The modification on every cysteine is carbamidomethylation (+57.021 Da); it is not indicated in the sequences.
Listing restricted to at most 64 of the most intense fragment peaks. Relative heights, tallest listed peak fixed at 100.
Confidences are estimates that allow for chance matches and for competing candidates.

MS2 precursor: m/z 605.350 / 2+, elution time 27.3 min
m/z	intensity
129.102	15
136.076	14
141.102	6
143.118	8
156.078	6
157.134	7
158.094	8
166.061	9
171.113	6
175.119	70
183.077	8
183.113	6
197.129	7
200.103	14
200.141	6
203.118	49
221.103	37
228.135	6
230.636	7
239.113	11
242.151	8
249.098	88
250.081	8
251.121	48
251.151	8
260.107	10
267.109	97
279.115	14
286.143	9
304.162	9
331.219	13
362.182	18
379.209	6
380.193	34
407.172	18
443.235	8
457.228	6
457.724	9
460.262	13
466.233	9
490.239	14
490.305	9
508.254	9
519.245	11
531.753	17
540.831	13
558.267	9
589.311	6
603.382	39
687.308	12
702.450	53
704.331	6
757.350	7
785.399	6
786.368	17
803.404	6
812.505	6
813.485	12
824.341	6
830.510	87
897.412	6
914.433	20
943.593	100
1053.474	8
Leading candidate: EHLQVITTLR, probability 0.99
PTMs: none; Formula: C53H92N16O16; Monoisotopic mass: 1208.6877 Da; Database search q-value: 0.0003; Organism: Homo sapiens; Termini: one end was not made by the enzyme
Peak annotations: 175.119 is y1, 603.382 is y5, 702.450 is y6, 830.510 is y7, 943.593 is y8, 540.831 is y9²⁺, 267.109 is b2, 380.193 is b3, 508.254 is b4, 304.162 is b5²⁺, 158.094 is y1-NH3, 812.505 is y7-H2O, 813.485 is y7-NH3, 249.098 is b2-H2O, 362.182 is b3-H2O, 490.239 is b4-H2O, 589.311 is b5-H2O, 239.113 is a2, 200.141 is QV-CO internal, 228.135 is QV internal, 242.151 is LQ internal, 251.151 is HL internal, 379.209 is HLQ internal

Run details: Taxon: Homo sapiens. Experimental condition: strain: HEK293T; material: cells; genotype: overexpression of GFP-USF2; treatment: GFP-Trap pull-down (bait GFP-USF2); extract: GFP-Trap eluate. Protease used: trypsin. Spectra were acquired by HCD fragmentation; the instrument was Orbitrap Exploris 240.